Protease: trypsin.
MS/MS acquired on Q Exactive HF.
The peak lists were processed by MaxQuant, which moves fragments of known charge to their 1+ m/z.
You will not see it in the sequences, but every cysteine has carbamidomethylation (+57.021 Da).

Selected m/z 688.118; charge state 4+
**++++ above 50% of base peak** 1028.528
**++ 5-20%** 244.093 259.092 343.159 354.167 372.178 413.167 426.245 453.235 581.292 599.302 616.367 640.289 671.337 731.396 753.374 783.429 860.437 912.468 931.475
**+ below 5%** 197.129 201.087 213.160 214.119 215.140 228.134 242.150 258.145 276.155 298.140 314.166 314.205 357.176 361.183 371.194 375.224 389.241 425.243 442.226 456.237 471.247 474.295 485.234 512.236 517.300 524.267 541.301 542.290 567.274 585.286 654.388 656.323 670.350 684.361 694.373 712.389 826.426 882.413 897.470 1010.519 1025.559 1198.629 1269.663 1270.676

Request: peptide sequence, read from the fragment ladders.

The precursor ion (m/z 688.118, charge 4+) has a neutral mass of 2748.443 Da.

In the y series, reading runs from the C-terminus and begins at water plus a proton (19.018):
y2 276.155: +257.137 = a gap consistent with E + K, or R + T
y3 389.241: +113.086 = L/I
y4 517.300: +128.059 = Q
y5 616.367: +99.067 = V
y6 731.396: +115.029 = D
y7 860.437: +129.041 = E
y8 931.475: +71.038 = A
y9 1028.528: +97.053 = P
y11 1198.629: +170.101 = a gap consistent with A + V, or G + L/I
y12 1269.663: +71.034 = A
Step from the last y ion to MH+: 1479.79 = an unresolved gap

b series, N-terminal residue first, counted from a proton (1.007):
b2 259.092: +258.085 = perhaps E + E
b3 372.178: +113.086 = L/I
b4 471.247: +99.069 = V
b5 542.290: +71.043 = A
b6 599.302: +57.012 = G
b7 712.389: +113.087 = L/I
b8 783.429: +71.040 = A
b9 912.468: +129.039 = E
b10 1025.559: +113.091 = L/I

Between the cleavages of b 1025.559 and y 1269.663, by the precursor mass: 455.24 = an unresolved gap

Putting the steps together: [gap 258.085]LVAGLAEL[gap 455.24]A[gap 170.101]PAEDVQL[gap 257.137]. This is not a full sequence. L stands for leucine or isoleucine, which have the same mass.

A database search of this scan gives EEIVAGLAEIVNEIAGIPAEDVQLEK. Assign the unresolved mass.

Gap 258.085 -> EE (258.085)
Gap 455.24 -> VNEI (455.238)
Gap 170.101 -> GI (170.106)
Gap 257.137 -> EK (257.138)
The peptide's calculated mass is 2748.443 Da.

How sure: 99%
Assigned peaks: 1028.53 y9 | 931.48 y8 | 860.44 y7 | 912.47 b9 | 259.09 b2 | 343.16 int. VNE | 372.18 b3 | 354.17 b3-H2O | 244.09 int. NE | 413.17 int. PAED | 599.30 b6 | 616.37 y5 | 783.43 b8 | 453.24 b4-H2O | 581.29 b6-H2O | 731.40 y6 | 276.16 y2 | 712.39 b7 | 298.14 int. PAE | 357.18 int. NEI | 242.15 int. QL | 517.30 y4 | 201.09 int. AE | 524.27 b5-H2O | 1010.52 y9-H2O | 471.25 b4 | 542.29 b5 | 512.24 int. PAEDV | 1270.68 y12 13C | 694.37 b7-H2O | 389.24 y3 | 258.15 y2-H2O | 1269.66 y12 | 371.19 int. QLE | 1198.63 y11 | 1025.56 b10 | 213.16 int. IV | 214.12 int. VN | 228.13 int. VQ